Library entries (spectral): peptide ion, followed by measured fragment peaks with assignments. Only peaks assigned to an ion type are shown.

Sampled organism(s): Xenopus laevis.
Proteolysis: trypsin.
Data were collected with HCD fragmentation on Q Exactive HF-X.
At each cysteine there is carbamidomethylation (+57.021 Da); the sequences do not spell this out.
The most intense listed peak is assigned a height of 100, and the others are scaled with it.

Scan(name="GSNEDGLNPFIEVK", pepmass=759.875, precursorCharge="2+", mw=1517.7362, moz=[102.055, 117.066, 120.081, 129.102, 130.086, 145.061, 147.113, 241.094, 246.181, 259.104, 331.125, 341.111, 357.212, 359.120, 359.171, 360.151, 370.136, 371.120, 375.223, 388.147, 416.142, 472.255, 485.163, 486.145, 487.255, 488.307, 503.172, 542.185, 586.323, 635.378, 732.429, 770.291, 846.471, 959.563, 1016.579, 1131.604, 1242.649, 1260.652], i=[2, 2, 5, 100, 3, 2, 9, 3, 7, 3, 1, 1, 7, 2, 2, 2, 2, 2, 9, 2, 1, 3, 1, 3, 9, 6, 1, 1, 4, 1, 28, 1, 13, 3, 12, 12, 1, 3], assignment=["imm E", "a2", "imm F", "y1-H2O", "y1-NH3", "b2", "y1", "b3-H2O", "y2", "b3", "int(SNE)", "int(NED-H2O)", "y3-H2O", "int(NED)", "int(NPF)", "a4", "b4-H2O", "b4-NH3", "y3", "b4", "int(NEDG)", "int(LNPF)", "b5-H2O", "b5-NH3", "int(PFIE)", "y4", "b5", "b6-H2O", "int(PFIEV)", "y5", "y6", "b8-NH3", "y7", "y8", "y9", "y10", "y11-H2O", "y11"])
P(correct): 99%

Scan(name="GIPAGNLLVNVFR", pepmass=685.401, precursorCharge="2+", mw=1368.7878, moz=[120.081, 141.102, 143.118, 169.097, 171.112, 172.072, 175.119, 226.118, 243.109, 268.165, 305.162, 322.187, 340.161, 421.257, 453.246, 493.239, 518.275, 535.299, 566.329, 591.835, 600.348, 634.366, 648.371, 747.450, 860.533, 957.552, 974.578, 1014.573, 1031.599, 1085.611, 1102.636, 1199.691], i=[5, 53, 47, 46, 8, 2, 15, 22, 5, 5, 3, 10, 34, 6, 21, 5, 4, 36, 8, 12, 73, 68, 3, 98, 41, 3, 20, 7, 100, 4, 68, 48], assignment=["imm F", "int(PA-CO)", "a2", "int(PA)", "b2", "int(GN)", "y1", "int(PAG)", "int(AGN)", "b3", "y2-NH3", "y2", "int(PAGN)", "y3", "int(PAGNL)", "b6-NH3", "y4-NH3", "y4", "int(PAGNLL)", "y11-NH3 2+", "y11 2+", "y5", "y12-NH3 2+", "y6", "y7", "y8-NH3", "y8", "y9-NH3", "y9", "y10-NH3", "y10", "y11"])
P(correct): 99%